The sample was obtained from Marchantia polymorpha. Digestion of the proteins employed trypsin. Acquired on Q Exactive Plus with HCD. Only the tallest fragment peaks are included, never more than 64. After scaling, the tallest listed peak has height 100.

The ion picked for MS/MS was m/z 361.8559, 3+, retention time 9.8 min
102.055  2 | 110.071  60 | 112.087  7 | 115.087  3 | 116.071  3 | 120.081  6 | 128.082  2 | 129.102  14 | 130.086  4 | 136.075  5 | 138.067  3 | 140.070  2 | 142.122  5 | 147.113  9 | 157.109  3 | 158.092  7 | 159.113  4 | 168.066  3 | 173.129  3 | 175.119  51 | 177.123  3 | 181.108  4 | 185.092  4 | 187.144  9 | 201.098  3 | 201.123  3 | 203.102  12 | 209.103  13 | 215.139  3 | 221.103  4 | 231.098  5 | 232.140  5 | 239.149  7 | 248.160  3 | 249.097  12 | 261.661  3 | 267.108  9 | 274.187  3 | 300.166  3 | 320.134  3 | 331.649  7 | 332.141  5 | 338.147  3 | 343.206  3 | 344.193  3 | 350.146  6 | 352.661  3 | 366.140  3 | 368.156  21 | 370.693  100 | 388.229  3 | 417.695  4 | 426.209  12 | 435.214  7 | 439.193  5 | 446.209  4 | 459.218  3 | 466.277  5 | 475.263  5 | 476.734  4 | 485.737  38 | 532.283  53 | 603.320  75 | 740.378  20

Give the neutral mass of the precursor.
1082.546 Da, from (m/z − 1.00728) × 3.

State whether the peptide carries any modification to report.
No.

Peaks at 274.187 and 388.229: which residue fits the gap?
The interval measures 114.042 and matches asparagine (N), residue mass 114.043.

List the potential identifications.
ITEHAGSNVR
Chance of being right: 0.99

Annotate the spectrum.
370.69 = y7²⁺ | 603.32 = y6 | 110.07 = immonium H | 532.28 = y5 | 175.12 = y1 | 485.74 = y9²⁺ | 368.16 = TEH internal | 740.38 = y7 | 209.10 = HA internal | 203.10 = TE-CO internal | 426.21 = y8-H2O²⁺ | 249.10 = EH-H2O internal | 187.14 = a2 | 267.11 = EH internal | 435.21 = y8²⁺ | 158.09 = y1-NH3 | 112.09 = immonium R-NH3 | 350.15 = TEH-H2O internal | 231.10 = TE internal | 475.26 = y4 | 439.19 = TEHA internal | 476.73 = y9-H2O²⁺ | 181.11 = HA-CO internal | 388.23 = y3 | 274.19 = y2 | 215.14 = b2 | 320.13 = EHA-H2O internal | 338.15 = EHA internal | 157.11 = y1-H2O | 102.06 = immonium E

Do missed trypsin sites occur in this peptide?
No missed cleavages.

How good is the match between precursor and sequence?
The m/z should be 361.8562 in theory, so the error is -0.9 ppm.